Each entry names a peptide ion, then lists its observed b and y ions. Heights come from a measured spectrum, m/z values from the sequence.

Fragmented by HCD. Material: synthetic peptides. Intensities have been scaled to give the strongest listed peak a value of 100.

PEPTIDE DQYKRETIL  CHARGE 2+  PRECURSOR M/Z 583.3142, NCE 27
1) 244.093   84 <b2>
2) 245.186   28 <y2>
3) 461.225   25 <b7++>
4) 517.767   100 <b8++>
5) 525.801   64 <y8++>
6) 631.377   23 <y5>
7) 759.472   40 <y6>
8) 922.536   59 <y7>

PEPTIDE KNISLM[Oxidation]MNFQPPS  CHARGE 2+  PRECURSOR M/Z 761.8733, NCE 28
1) 203.103   20 <y2>
2) 300.155   100 <y3>
3) 428.214   2 <y4>
4) 443.261   1 <b4>
5) 548.270   2 <b9++>
6) 612.299   1 <b10++>
7) 703.381   3 <b6>
8) 834.421   1 <b7>
9) 948.464   3 <b8>
10) 1095.533   3 <b9>
11) 1223.591   21 <b10>

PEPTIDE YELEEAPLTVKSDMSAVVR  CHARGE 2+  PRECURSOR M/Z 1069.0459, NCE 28
1) 175.119   10 <y1>
2) 293.113   46 <b2>
3) 406.197   24 <b3>
4) 535.240   26 <b4>
5) 662.365   34 <y6>
6) 664.282   25 <b5>
7) 701.890   49 <y13++>
8) 735.320   35 <b6>
9) 737.408   25 <y14++>
10) 801.930   13 <y15++>
11) 864.424   35 <y8>
12) 866.451   19 <y16++>
13) 922.993   48 <y17++>
14) 992.519   56 <y9>
15) 1091.588   26 <y10>
16) 1192.635   21 <y11>
17) 1402.772   100 <y13>
18) 1473.809   18 <y14>
19) 1602.852   7 <y15>

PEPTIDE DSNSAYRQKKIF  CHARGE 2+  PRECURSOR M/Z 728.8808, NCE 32
1) 166.086   2 <y1>
2) 203.066   7 <b2>
3) 279.170   10 <y2>
4) 317.109   4 <b3>
5) 404.141   6 <b4>
6) 407.265   12 <y3>
7) 475.178   2 <b5>
8) 525.752   2 <b9++>
9) 527.314   1 <y8++>
10) 535.360   3 <y4>
11) 570.830   2 <y9++>
12) 589.799   82 <b10++>
13) 627.851   5 <y10++>
14) 646.341   100 <b11++>
15) 671.367   12 <y11++>
16) 794.343   6 <b7>
17) 819.520   4 <y6>
18) 922.401   6 <b8>
19) 982.583   7 <y7>
20) 1050.496   28 <b9>
21) 1053.620   5 <y8>
22) 1140.652   5 <y9>
23) 1178.591   10 <b10>

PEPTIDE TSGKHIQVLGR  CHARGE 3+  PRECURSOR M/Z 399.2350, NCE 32
1) 173.116   2 <y3++>
2) 175.119   22 <y1>
3) 189.087   17 <b2>
4) 232.140   28 <y2>
5) 286.679   1 <y5++>
6) 312.677   2 <b6++>
7) 345.224   56 <y3>
8) 374.203   4 <b4>
9) 376.706   4 <b7++>
10) 411.751   86 <y7++>
11) 444.293   71 <y4>
12) 475.798   8 <y8++>
13) 504.309   32 <y9++>
14) 511.262   8 <b5>
15) 547.825   54 <y10++>
16) 572.352   100 <y5>
17) 624.346   5 <b6>
18) 685.436   78 <y6>
19) 752.405   3 <b7>
20) 822.494   40 <y7>